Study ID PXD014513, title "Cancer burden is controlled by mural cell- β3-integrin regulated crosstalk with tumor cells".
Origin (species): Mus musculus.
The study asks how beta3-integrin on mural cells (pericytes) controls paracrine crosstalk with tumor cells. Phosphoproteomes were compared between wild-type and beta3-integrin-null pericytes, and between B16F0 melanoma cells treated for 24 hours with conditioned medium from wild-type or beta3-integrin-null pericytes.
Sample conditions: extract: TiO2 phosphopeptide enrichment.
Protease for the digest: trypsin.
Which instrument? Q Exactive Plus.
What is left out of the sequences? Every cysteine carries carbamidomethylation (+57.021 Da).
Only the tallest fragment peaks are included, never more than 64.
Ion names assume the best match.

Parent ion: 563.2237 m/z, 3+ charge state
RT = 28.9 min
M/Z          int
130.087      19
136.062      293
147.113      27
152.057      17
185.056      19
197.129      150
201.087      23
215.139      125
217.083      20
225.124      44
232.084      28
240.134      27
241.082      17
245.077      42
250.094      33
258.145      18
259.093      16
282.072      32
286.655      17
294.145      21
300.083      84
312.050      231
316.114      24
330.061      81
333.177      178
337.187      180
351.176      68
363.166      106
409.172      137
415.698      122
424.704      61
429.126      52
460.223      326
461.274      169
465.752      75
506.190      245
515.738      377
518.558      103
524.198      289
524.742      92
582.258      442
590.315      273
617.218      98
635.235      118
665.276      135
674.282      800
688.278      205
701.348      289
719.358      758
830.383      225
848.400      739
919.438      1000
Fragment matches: 147.113: y1 +K, 333.177: y3 +GE, 461.274: y4 +K, 590.315: y5 +E, 719.358: y6 +E, 848.400: y7 +E, 424.704: y7²⁺, 919.438: y8 +A, 460.223: y8²⁺, 524.742: y9²⁺ +E, 582.258: y10²⁺ +D, 130.087: y1-NH3, 258.145: y2-H2O, 286.655: y5-H2O²⁺, 701.348: y6-H2O, 351.176: y6-H2O²⁺, 830.383: y7-H2O, 415.698: y7-H2O²⁺, 515.738: y9-H2O²⁺, 674.282: y12-H3PO4²⁺, 225.124: b2-H2O, 215.139: a2, 201.087: internal EA, 217.083: internal DE-CO, 241.082: internal EE-H2O, 245.077: internal DE, 259.093: internal EE, 316.114: internal DEA
Matches:
  EIS(ph)DDEAEEEKGEK (secure)
Modified residues: phosphorylation on S3; Molecular formula: C64H103N16O35P; Calculated monoisotopic mass: 1686.6509 Da; Share of listed intensity explained: 70%; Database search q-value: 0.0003; Protein match: Heat shock protein HSP 90-beta (Hsp90ab1, P11499)